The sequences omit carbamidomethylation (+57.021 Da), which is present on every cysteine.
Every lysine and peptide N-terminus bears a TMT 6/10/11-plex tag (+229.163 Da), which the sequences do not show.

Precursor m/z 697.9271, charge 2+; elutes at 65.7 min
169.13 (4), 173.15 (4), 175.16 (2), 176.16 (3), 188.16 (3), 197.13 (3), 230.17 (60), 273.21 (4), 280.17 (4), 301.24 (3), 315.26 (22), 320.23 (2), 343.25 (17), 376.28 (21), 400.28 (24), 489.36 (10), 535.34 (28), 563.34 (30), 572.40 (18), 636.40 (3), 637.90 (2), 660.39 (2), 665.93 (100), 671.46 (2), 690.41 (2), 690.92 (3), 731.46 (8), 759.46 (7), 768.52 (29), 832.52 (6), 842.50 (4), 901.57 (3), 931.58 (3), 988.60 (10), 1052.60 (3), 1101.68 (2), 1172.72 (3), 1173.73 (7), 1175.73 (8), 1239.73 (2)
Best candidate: IGYPVM(ox)IK - 0.99
Modifications: oxidation on M6
Formula: C60[13C]8H113N11[15N]2O15S
Monoisotopic mass: 1393.8409 Da
Explained intensity: 86%
Cleavages seen: 7 of 7
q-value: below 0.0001
Precursor neutral mass: 1393.840 Da
Residues whose order the peaks leave open: none
Peak assignments: tag ion = 230.17, a1 = 315.26, b1 = 343.25, y1 = 376.28, b2 = 400.28, y2 = 489.36, a3 = 535.34, b3 = 563.34, y3-64 = 572.40, y3 = 636.40, b4 = 660.39, prec-64^2+ = 665.93, y4-64 = 671.46, a5 = 731.46, b5 = 759.46, y5-64 = 768.52, y5 = 832.52, b6-64 = 842.50, y6-64 = 931.58, y7-64 = 988.60, y7 = 1052.60

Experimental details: The specimen is from Mus musculus. Digest: trypsin. Fragment spectra were generated by HCD and measured on Q Exactive Plus.